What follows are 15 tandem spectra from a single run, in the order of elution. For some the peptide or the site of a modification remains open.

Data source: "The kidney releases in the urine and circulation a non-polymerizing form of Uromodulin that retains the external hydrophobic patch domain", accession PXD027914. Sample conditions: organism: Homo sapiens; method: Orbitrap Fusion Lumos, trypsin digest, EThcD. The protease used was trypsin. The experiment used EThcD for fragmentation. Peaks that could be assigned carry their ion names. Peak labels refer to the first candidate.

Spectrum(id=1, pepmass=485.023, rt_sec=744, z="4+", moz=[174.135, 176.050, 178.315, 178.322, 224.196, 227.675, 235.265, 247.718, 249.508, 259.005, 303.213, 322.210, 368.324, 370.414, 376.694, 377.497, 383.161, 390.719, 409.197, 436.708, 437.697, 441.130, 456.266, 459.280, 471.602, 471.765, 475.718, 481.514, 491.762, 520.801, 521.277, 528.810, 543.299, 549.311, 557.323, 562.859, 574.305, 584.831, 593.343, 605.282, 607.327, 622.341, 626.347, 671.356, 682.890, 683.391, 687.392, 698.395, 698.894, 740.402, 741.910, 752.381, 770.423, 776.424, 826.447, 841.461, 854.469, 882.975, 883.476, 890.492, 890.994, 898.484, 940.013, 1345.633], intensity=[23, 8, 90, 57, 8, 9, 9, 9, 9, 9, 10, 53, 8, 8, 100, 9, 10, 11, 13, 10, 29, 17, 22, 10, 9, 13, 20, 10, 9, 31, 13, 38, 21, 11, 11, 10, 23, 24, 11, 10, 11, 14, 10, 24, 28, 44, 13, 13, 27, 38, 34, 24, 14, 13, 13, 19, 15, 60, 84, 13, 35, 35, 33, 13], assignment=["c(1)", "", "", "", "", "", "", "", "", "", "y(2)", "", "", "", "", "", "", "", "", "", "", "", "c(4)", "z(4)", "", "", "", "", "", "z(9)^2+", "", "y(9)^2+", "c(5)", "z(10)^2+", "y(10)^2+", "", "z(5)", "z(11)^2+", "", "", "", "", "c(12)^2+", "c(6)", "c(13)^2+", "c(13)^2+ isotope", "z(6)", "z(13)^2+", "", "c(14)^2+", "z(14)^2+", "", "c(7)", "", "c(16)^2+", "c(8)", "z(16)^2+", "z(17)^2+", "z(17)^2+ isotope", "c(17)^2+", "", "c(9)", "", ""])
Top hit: RGPQSQVAGKPQLDATKR
Confidence: almost certain
Bonds covered: 13 of 17

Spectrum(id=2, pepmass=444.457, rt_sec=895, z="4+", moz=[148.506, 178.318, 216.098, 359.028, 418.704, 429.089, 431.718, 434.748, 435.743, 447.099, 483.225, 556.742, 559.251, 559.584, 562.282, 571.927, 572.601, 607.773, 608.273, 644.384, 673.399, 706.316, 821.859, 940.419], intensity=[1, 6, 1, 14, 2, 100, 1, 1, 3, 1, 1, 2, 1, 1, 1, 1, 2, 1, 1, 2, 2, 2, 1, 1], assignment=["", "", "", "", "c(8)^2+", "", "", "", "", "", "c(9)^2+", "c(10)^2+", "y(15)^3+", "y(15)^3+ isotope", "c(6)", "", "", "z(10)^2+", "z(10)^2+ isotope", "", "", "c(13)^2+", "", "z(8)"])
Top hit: VADSATHHEM[+15.9949]ADLYAK
Confidence: highly likely
Bonds covered: 6 of 15

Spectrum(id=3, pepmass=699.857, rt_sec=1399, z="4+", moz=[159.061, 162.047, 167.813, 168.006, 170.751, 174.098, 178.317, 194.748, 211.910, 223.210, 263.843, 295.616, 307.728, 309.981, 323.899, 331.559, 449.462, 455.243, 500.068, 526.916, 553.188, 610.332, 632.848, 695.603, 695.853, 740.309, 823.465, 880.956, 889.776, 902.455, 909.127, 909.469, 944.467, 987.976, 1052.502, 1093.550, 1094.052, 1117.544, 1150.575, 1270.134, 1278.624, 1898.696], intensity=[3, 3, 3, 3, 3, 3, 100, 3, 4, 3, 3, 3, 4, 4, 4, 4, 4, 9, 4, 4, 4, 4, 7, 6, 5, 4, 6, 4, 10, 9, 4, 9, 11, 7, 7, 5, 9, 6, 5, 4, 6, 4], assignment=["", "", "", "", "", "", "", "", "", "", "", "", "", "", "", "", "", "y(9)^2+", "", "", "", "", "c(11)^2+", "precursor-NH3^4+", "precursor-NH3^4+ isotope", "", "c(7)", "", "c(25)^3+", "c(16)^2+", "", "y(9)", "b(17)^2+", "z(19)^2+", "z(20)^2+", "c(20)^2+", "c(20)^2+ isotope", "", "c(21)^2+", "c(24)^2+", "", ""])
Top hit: KPEPPKEKPSEEPPSETPPSNAPAQK
Confidence: highly likely
Bonds covered: 9 of 25

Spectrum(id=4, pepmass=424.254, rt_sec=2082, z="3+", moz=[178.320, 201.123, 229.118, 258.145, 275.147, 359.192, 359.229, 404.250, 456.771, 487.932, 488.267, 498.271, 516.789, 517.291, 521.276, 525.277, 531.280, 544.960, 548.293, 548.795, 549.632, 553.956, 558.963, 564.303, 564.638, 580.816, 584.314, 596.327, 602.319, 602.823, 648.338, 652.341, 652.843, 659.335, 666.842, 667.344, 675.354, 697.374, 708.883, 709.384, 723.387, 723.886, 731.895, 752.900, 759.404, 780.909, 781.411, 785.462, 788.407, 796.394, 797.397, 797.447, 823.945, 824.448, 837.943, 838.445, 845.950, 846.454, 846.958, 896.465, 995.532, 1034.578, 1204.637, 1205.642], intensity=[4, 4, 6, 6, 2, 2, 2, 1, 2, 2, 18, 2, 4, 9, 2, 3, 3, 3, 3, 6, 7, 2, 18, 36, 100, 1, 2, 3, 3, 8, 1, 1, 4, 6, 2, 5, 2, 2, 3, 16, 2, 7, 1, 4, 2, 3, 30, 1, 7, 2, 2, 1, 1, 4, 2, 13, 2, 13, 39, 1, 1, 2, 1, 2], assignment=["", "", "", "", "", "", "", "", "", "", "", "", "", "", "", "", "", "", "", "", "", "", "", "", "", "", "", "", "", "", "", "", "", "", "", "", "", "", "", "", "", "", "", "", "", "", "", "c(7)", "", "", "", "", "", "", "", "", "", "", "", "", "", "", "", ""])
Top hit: LREQIGALAATK
Confidence: about even

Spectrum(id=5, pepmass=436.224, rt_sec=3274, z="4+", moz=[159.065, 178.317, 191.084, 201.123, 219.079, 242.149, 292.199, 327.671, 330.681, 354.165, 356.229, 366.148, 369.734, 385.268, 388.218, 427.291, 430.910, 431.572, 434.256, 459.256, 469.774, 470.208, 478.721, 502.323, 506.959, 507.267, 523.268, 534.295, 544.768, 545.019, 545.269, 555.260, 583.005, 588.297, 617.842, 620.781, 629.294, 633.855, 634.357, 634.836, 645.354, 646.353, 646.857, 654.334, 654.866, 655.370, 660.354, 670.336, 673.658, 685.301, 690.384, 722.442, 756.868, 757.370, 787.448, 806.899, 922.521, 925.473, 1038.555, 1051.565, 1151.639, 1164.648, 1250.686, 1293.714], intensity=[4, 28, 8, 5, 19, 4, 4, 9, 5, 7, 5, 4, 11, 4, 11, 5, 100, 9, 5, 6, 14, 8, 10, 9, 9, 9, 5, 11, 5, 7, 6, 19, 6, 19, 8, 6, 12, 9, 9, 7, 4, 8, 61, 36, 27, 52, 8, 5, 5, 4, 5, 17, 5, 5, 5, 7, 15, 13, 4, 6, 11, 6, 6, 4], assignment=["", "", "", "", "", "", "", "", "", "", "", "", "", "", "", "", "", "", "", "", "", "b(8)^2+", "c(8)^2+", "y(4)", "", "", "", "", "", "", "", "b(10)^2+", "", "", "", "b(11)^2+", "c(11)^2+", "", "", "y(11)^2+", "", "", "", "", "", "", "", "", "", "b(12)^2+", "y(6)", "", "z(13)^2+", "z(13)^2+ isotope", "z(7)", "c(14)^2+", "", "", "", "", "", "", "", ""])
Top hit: GREMAHQELGMELLK
Confidence: highly likely
Bonds covered: 8 of 14

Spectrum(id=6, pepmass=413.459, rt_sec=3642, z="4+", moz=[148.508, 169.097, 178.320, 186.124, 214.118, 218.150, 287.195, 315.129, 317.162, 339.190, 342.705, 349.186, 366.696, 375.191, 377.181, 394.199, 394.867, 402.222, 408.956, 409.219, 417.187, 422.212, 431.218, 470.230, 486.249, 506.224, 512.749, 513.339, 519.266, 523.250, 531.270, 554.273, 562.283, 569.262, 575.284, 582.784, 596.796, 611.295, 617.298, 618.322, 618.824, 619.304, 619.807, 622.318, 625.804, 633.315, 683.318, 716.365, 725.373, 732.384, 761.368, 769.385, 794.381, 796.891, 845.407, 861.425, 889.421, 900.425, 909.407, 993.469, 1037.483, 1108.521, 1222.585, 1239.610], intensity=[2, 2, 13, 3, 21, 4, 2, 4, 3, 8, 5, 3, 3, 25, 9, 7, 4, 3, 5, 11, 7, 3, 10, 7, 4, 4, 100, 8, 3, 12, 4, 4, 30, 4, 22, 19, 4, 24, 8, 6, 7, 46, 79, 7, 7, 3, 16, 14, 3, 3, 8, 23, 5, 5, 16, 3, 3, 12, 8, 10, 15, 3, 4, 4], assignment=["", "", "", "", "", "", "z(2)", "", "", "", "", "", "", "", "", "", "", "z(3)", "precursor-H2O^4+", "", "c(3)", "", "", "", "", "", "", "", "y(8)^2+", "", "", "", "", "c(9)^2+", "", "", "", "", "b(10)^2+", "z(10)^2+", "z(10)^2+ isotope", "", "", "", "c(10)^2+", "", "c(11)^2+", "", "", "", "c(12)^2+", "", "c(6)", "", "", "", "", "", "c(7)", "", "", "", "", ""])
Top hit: FDHLTYDEVLDRK
Confidence: highly likely
Bonds covered: 8 of 12

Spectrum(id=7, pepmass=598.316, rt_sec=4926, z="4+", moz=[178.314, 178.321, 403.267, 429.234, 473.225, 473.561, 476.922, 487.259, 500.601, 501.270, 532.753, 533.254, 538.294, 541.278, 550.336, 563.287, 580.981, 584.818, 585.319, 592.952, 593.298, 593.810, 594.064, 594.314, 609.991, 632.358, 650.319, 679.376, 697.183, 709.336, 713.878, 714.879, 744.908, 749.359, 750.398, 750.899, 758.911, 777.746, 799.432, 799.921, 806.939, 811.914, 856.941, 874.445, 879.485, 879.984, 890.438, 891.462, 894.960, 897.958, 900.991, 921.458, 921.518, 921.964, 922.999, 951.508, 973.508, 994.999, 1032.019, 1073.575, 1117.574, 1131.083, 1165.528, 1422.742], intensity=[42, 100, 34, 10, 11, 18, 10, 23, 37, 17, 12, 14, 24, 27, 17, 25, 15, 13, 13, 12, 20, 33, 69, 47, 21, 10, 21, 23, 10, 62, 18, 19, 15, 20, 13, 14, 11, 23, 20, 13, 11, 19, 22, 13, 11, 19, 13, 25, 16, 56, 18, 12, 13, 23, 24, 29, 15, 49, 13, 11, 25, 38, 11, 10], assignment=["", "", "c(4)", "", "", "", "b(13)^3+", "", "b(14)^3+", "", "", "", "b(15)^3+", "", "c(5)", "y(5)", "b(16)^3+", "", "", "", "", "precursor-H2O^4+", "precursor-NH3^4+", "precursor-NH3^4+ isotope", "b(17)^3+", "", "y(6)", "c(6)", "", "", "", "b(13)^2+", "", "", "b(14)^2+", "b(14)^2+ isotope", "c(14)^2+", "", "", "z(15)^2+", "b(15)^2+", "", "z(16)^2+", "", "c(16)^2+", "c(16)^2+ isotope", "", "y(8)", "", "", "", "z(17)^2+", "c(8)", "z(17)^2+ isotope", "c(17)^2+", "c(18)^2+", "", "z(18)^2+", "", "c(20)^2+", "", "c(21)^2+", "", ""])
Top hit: KVTGFENKDPVNVALQSGMLDK
Confidence: almost certain
Bonds covered: 13 of 21

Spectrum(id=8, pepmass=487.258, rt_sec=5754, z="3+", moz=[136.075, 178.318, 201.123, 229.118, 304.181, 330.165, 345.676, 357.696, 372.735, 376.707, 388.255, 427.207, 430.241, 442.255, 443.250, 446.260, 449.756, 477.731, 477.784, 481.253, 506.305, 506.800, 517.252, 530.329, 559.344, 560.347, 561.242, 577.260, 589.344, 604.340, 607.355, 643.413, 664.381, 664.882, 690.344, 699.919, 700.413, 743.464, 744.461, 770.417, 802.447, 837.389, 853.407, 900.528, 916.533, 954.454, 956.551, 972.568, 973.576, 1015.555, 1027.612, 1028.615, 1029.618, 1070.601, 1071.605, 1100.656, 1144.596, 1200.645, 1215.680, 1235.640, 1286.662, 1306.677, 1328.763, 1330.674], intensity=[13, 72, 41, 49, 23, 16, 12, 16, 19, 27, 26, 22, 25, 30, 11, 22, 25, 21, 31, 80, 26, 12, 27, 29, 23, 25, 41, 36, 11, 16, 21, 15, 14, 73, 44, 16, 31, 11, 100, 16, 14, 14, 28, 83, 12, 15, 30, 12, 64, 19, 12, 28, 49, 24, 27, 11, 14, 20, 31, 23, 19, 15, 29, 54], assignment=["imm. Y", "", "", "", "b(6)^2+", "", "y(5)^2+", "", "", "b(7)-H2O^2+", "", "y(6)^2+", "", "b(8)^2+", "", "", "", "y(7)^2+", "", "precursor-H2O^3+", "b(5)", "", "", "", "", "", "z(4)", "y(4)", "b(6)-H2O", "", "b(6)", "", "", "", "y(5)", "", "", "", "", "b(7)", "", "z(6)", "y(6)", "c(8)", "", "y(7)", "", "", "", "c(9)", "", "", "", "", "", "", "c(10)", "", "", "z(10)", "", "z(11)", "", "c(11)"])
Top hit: HAAILTYIDEWK
Confidence: almost certain
Bonds covered: 9 of 11

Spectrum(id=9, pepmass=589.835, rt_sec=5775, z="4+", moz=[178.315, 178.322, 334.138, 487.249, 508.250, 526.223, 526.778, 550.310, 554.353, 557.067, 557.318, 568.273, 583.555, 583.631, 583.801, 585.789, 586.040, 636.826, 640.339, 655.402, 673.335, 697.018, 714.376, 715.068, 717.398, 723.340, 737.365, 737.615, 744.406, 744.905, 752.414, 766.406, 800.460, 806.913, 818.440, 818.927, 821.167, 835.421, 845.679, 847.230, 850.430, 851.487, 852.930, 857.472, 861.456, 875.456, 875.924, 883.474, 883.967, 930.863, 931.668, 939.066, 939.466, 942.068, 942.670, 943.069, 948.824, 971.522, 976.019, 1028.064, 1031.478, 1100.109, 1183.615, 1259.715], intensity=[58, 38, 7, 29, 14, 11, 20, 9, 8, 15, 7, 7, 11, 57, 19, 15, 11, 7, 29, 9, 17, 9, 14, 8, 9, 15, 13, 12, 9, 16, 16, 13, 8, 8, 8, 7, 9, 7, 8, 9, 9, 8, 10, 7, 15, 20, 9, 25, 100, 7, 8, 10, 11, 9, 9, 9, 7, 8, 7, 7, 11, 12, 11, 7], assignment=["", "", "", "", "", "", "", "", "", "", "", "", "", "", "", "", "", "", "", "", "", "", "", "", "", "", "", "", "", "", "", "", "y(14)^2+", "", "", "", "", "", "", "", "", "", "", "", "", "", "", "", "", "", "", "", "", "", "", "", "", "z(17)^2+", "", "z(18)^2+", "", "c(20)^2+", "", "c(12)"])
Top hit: LTALQTETGLTIAEIKDINRR
Confidence: highly likely
Bonds covered: 5 of 20

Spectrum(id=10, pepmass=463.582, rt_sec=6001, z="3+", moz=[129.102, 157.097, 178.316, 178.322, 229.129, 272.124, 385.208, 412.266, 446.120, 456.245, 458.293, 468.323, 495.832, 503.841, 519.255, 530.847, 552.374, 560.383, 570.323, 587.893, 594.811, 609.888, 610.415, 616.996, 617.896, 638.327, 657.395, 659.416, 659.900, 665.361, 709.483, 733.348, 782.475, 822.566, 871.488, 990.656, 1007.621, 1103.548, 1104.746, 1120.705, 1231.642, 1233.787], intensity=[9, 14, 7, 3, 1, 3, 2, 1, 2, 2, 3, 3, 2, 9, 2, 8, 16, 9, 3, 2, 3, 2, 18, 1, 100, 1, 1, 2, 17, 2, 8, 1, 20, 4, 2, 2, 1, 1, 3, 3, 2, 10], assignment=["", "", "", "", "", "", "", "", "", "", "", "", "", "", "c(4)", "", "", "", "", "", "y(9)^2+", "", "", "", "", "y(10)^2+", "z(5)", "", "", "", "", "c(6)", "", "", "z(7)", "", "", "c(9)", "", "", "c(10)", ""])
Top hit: LSWDDVAWIKR
Confidence: highly likely
Bonds covered: 6 of 10

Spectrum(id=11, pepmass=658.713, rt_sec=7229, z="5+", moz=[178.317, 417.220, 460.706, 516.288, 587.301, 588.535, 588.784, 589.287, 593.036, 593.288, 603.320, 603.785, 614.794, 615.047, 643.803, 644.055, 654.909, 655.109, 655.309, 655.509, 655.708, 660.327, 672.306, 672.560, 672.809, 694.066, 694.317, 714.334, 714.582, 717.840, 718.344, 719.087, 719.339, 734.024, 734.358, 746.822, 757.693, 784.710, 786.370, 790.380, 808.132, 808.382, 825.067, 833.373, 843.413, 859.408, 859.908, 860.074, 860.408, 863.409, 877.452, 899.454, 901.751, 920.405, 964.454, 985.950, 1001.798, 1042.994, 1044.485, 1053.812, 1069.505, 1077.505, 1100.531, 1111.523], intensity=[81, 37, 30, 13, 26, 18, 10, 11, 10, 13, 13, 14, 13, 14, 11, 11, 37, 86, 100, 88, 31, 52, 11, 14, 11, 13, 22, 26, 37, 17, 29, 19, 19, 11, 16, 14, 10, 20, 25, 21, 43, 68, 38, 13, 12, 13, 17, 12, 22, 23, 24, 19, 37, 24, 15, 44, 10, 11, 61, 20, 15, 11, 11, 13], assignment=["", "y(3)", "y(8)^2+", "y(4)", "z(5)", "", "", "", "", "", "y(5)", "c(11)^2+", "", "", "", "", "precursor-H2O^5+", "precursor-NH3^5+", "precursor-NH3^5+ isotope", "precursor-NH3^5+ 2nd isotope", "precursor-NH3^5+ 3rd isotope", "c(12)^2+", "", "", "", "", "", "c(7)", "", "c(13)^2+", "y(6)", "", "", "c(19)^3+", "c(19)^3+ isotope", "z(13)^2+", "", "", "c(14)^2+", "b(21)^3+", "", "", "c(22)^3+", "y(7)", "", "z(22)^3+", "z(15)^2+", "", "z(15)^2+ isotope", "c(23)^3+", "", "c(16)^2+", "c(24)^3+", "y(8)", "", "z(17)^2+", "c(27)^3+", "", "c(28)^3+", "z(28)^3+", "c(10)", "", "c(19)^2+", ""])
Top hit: LNAADPDFAHHLDHLLSWESVSDDSVNQR picked at isotope +1
Confidence: highly likely
Bonds covered: 17 of 28

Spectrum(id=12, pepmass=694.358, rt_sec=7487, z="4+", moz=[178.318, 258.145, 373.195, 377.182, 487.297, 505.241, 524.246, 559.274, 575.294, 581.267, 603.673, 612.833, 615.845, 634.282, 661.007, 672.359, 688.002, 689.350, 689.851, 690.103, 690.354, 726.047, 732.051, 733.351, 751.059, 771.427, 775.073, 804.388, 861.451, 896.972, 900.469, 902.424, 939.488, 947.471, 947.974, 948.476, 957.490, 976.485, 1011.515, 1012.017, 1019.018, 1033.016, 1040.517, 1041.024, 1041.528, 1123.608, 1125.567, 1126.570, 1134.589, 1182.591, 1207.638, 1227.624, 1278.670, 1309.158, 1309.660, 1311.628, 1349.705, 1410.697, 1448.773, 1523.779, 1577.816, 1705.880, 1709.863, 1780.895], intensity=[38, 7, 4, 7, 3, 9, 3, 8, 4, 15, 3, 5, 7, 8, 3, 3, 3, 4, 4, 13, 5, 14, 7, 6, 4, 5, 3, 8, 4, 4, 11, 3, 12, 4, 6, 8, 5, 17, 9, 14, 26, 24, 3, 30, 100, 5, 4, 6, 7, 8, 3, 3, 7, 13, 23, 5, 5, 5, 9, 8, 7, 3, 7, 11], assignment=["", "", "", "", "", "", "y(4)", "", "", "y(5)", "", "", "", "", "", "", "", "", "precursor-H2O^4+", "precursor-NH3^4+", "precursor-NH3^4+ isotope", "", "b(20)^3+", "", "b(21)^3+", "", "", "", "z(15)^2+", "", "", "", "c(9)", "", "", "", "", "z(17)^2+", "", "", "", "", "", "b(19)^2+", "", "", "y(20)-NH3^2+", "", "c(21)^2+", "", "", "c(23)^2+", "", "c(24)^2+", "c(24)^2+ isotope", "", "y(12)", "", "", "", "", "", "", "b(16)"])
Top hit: HIGEAVVTDDYPKEILQATLGADYR
Confidence: highly likely
Bonds covered: 10 of 24

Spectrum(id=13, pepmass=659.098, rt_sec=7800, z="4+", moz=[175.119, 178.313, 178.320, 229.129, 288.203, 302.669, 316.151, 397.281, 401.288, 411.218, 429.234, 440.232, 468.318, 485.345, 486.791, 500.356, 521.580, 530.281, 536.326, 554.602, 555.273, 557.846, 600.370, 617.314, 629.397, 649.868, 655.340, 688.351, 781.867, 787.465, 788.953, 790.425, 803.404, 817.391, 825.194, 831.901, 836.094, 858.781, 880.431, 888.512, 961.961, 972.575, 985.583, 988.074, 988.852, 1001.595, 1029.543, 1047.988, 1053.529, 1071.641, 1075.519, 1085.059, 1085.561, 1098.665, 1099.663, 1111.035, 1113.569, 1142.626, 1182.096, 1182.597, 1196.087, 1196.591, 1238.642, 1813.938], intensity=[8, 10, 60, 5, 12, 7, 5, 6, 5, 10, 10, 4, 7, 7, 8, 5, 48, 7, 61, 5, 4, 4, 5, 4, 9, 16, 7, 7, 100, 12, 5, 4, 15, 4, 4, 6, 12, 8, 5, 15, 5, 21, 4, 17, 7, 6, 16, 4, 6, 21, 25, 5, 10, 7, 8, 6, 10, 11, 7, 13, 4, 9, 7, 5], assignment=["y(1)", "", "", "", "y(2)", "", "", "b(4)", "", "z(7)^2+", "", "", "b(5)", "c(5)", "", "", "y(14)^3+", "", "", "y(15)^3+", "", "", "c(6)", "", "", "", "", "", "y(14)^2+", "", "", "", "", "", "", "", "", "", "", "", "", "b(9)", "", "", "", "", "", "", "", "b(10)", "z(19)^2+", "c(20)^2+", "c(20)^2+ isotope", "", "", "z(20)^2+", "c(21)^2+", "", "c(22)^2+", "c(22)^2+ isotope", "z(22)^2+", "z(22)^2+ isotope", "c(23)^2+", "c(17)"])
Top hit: LLAVADLYLVPNMNPDGAFHGHLR
Confidence: highly likely
Bonds covered: 11 of 23
Another precursor seems to contribute: SDLLTSAEVLLR, charge 2, m/z 658.88; its peaks: b(3) = 316.151; y(3) = 401.288; b(4) = 429.234; y(4) = 500.356; b(5) = 530.281; b(6) = 617.314; y(5) = 629.397; b(7) = 688.351; y(7) = 787.465; b(8) = 817.391; y(8) = 888.512; y(9) = 1001.595; b(10) = 1029.543; b(11) = 1142.626

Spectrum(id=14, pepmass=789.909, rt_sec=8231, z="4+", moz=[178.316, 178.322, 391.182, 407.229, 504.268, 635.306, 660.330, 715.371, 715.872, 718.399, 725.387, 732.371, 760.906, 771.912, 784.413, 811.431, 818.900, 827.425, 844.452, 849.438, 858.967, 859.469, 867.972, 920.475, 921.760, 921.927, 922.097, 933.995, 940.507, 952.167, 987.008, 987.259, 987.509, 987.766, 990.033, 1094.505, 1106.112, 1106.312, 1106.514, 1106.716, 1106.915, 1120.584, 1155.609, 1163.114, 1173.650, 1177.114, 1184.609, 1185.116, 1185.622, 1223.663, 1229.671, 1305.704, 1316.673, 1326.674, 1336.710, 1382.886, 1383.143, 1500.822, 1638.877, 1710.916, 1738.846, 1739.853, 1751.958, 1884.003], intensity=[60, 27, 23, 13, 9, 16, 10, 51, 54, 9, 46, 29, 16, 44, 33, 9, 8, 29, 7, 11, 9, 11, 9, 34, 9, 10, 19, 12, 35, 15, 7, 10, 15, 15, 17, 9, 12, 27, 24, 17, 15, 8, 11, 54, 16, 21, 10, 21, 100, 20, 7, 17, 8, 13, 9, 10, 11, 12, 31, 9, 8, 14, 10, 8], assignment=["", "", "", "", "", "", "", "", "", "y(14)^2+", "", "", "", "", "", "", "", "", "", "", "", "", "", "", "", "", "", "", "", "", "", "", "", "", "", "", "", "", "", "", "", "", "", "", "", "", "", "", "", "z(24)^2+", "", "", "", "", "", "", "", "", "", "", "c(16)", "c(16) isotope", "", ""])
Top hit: TGEDEYKTLNLADASLSDTQLIAAIAAHPK
Confidence: about even
Another precursor seems to contribute: GLTGEQGAIIPQANVATLMLDEK, charge 3, m/z 790.42; its peaks: y(3) = 391.182; y(4) = 504.268; y(5) = 635.306; b(9) = 827.425; y(7) = 849.438; y(8) = 920.475; b(10) = 940.507

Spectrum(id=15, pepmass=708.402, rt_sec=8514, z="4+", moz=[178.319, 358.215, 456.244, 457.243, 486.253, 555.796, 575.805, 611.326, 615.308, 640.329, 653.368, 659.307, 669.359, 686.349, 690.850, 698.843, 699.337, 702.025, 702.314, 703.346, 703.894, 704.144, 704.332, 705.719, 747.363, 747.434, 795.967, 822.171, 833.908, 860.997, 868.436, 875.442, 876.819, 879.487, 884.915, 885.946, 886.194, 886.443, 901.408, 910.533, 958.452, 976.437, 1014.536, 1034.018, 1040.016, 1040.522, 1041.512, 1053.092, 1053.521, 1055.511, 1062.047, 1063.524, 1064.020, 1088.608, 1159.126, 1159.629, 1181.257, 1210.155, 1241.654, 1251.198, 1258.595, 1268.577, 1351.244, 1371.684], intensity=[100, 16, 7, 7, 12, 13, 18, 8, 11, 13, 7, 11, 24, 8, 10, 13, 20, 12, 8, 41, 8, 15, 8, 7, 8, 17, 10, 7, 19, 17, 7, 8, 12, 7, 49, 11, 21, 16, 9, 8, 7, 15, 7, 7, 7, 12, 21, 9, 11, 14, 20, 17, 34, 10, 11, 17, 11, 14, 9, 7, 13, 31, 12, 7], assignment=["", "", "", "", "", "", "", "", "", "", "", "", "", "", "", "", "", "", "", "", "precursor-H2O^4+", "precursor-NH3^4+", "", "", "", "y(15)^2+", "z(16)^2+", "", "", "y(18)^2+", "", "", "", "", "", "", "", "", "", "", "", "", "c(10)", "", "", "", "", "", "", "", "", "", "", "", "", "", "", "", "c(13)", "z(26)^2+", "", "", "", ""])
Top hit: AQNVQVATGQLGGLPALPGTQLNATIIGK
Confidence: about even